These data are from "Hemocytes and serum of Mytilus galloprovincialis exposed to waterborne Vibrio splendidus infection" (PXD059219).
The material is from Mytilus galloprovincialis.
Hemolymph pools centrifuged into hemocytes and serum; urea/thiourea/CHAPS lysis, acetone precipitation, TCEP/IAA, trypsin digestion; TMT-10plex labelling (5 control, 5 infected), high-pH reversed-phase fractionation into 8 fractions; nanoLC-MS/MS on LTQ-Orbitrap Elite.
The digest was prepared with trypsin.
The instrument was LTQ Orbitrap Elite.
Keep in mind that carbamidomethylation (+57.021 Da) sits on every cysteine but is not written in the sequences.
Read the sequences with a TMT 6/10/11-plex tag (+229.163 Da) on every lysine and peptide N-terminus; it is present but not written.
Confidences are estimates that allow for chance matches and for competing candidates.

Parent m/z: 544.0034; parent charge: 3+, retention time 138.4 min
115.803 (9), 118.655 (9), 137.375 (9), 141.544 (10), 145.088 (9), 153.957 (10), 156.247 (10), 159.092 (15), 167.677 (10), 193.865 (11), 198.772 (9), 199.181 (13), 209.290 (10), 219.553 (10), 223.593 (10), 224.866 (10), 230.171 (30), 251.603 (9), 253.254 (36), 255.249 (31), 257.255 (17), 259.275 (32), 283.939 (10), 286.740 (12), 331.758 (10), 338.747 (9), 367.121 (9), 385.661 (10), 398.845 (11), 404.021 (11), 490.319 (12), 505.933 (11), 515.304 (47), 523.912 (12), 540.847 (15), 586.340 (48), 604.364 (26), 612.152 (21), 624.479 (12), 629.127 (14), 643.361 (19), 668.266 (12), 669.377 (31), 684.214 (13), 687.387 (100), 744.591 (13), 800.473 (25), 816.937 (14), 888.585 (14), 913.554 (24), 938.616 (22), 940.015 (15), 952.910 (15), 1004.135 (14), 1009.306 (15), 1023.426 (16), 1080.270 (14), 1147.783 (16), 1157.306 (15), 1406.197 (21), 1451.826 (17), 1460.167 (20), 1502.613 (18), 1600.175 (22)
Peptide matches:
#1 GLDATILLNNK [99%]
Chemical formula: C67[13C]8H130N16[15N]2O21 | Precursor mass error: +1.0 ppm | Share of listed intensity explained: 31% | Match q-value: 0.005 | Protein: Ribonuclease T2 (MGAL_10B012885, A0A8B6GFK3) | Location: 214-224 | Taxon: Mytilus galloprovincialis | Residues whose order the peaks leave open: G1-D3, N10-K11
Peak labels: tag ion = 230.171, y2 = 490.319, b3 = 515.304, b4 = 586.340, y3 = 604.364, b5-H2O = 669.377, b5 = 687.387, b6 = 800.473, b7 = 913.554